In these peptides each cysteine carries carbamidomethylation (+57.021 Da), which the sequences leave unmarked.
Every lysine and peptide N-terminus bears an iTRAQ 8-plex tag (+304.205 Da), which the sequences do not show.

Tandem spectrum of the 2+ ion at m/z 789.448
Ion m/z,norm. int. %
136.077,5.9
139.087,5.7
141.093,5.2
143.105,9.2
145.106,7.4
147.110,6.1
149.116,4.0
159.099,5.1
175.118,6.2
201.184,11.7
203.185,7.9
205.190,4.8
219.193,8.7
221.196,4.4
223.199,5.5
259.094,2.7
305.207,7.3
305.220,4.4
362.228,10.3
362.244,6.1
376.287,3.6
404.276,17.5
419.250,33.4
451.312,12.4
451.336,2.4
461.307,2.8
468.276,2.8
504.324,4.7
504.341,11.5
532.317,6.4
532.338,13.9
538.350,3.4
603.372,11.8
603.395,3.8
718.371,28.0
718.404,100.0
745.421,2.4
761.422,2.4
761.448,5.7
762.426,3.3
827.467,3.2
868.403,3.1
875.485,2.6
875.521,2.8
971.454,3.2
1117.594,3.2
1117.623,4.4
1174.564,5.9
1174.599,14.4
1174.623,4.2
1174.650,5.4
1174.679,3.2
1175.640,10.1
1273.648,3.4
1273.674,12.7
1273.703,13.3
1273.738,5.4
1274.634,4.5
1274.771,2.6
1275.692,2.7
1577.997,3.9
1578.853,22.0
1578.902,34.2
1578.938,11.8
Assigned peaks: y(1) (175.118); y(11) (1117.594); y(12) (1174.623); b(1) (404.276); b(2) (461.307); a(1) (376.287)
ID: VGPISAIAMTASR [good]
Modified residues: only the fixed ones
Elemental formula: C61[13C]7H120N19[15N]O20S
Calculated monoisotopic mass: 1576.8914 Da
Intensity explained: 6%
Bonds covered: 3 of 12
Protein match: Tenascin XB (TNXB, A0ABI7YZP1)
Protein positions: 2106-2118
Organism: Felis catus

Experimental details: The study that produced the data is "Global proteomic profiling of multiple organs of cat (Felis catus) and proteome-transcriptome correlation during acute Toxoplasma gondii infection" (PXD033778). Biological source: Felis catus. Recorded for this sample: time: 7 days post-infection. Protease for the digest: trypsin. What were the spectra measured on? TripleTOF 5600.